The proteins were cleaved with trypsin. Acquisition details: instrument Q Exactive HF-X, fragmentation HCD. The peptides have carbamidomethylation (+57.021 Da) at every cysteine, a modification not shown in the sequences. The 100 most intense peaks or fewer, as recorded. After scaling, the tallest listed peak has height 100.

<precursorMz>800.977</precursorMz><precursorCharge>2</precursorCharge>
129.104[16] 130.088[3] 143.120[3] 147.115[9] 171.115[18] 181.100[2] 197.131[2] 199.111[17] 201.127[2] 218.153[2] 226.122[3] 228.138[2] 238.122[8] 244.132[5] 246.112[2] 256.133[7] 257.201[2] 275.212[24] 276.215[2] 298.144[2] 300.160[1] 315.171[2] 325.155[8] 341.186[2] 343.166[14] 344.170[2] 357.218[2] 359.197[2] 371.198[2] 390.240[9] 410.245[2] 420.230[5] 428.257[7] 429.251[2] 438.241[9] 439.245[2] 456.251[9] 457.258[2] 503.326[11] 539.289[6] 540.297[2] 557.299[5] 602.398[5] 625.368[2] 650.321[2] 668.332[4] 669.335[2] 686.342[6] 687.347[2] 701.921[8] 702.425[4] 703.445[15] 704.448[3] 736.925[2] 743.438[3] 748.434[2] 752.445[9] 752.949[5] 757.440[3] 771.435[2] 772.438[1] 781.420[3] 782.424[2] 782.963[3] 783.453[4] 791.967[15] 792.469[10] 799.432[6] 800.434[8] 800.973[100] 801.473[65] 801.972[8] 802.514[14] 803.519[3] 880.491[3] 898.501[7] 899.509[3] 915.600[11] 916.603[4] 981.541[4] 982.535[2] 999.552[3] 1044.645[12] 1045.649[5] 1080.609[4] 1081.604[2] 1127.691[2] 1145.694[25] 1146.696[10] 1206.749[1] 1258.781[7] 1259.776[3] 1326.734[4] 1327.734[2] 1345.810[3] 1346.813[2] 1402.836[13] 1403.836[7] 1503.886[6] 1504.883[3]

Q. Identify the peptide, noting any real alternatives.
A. PTGSLTELVTVLDKK
Assignment confidence: firm, 99%

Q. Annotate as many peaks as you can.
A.
* 147.115 = y1 +K
* 275.212 = y2 +K
* 390.240 = y3 +D
* 503.326 = y4 +L
* 602.398 = y5 +V
* 703.445 = y6 +T
* 915.600 = y8 +LV
* 1044.645 = y9 +E
* 1145.694 = y10 +T
* 1258.781 = y11 +L
* 1345.810 = y12 +S
* 1402.836 = y13 +G
* 701.921 = y13²⁺
* 1503.886 = y14 +T
* 752.445 = y14²⁺
* 199.111 = b2 +PT
* 256.133 = b3 +G
* 343.166 = b4 +S
* 456.251 = b5 +L
* 557.299 = b6 +T
* 686.342 = b7 +E
* 898.501 = b9 +LV
* 999.552 = b10 +T
* 1326.734 = b13 +VLD
* 129.104 = y1-H2O
* 130.088 = y1-NH3
* 257.201 = y2-H2O
* 1127.691 = y10-H2O
* 743.438 = y14-H2O²⁺
* 181.100 = b2-H2O
* 238.122 = b3-H2O
* 325.155 = b4-H2O
* 438.241 = b5-H2O
* 539.289 = b6-H2O
* 668.332 = b7-H2O
* 781.420 = b8-H2O
* 880.491 = b9-H2O
* 981.541 = b10-H2O
* 1080.609 = b11-H2O
* 171.115 = a2
* 228.138 = a3
* 315.171 = a4
* 428.257 = a5
* 791.967 = prec-H2O²⁺
* 800.973 = prec²⁺
* 201.127 = int SL
* 244.132 = int DK
* 246.112 = int TGS
* 357.218 = int LDK
* 359.197 = int TGSL
* 276.215 = y2 iso1
* 344.170 = b4 iso1
* 439.245 = b5-H2O iso1
* 457.258 = b5 iso1
* 540.297 = b6-H2O iso1
* 669.335 = b7-H2O iso1
* 687.347 = b7 iso1
* 702.425 = y13²⁺ iso1
* 704.448 = y6 iso1
* 752.949 = y14²⁺ iso1
* 782.424 = b8-H2O iso1
* 792.469 = prec-H2O²⁺ iso1
* 801.473 = prec²⁺ iso1
* 801.972 = prec²⁺ iso2
* 899.509 = b9 iso1
* 916.603 = y8 iso1
* 1045.649 = y9 iso1
* 1081.604 = b11-H2O iso1
* 1146.696 = y10 iso1
* 1259.776 = y11 iso1
* 1327.734 = b13 iso1
* 1346.813 = y12 iso1
* 1403.836 = y13 iso1
* 1504.883 = y14 iso1

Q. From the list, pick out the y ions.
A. y1, y2, y3, y4, y5, y6, y8, y9, y10, y11, y12, y13 and y14.